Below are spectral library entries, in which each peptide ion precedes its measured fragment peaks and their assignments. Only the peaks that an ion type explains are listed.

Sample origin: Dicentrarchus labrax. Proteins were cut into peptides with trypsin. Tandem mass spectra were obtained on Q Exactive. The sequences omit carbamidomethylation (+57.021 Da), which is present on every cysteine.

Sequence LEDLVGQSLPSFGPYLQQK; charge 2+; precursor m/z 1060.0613
201.1235:0.12 (internal-SL)
229.1183:0.09 (internal-DL)
243.1337:0.13 (b2)
245.0774:0.08 (internal-ED)
257.1605:0.06 (y2-H2O)
258.1443:0.07 (y2-NH3)
328.1866:0.13 (internal-DLV)
358.1608:0.67 (b3)
385.2199:0.08 (y3-H2O)
403.2322:0.07 (y3)
443.2505:0.08 (a4)
457.2303:0.13 (internal-EDLV)
471.2454:0.16 (b4)
516.3138:0.11 (y4)
542.3205:0.07 (a5)
570.3137:0.09 (b5)
627.3306:0.06 (b6)
776.4286:0.14 (y6)
833.4503:0.36 (y7)
980.5194:0.16 (y8)
1067.5485:0.13 (y9)
1147.5731:0.09 (y10-NH3)
1164.6055:1.00 (y10)
1277.6947:0.14 (y11)
1364.7179:0.15 (y12)
1365.7277:0.21 (y12 iso1)
1475.7555:0.05 (y13-NH3)
1549.8036:0.21 (y14)
1550.8085:0.25 (y14 iso1)
Posterior probability: 0.99

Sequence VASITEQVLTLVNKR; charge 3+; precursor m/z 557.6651
143.1179:0.82 (a2)
171.1128:0.58 (b2)
173.1284:0.52 (internal-SI-CO)
175.1189:0.29 (y1)
187.1440:0.12 (internal-IT-CO)
201.1232:0.24 (internal-SI)
203.1025:0.11 (internal-TE-CO)
215.1391:0.08 (internal-IT)
231.0976:0.15 (internal-TE)
240.1343:0.15 (b3-H2O)
258.1081:0.09 (internal-EQ)
258.1448:0.16 (b3)
284.1603:0.13 (internal-SIT-H2O)
302.1707:0.09 (internal-SIT)
303.2133:0.06 (y2)
359.1558:0.30 (internal-TEQ)
417.2562:0.18 (y3)
458.2241:0.11 (internal-TEQV)
516.3254:0.33 (y4)
629.4091:0.28 (y5)
650.8815:0.20 (y11^2+)
730.4563:0.78 (y6)
750.9390:0.13 (y13^2+)
751.4429:0.13 (y13^2+ iso1)
786.4573:0.09 (y14^2+)
826.5194:0.07 (y7-NH3)
843.5401:1.00 (y7)
942.6093:0.46 (y8)
1053.6495:0.08 (y9-NH3)
1070.6686:0.24 (y9)
1199.7140:0.13 (y10)
1300.7583:0.14 (y11)
Posterior probability: 0.99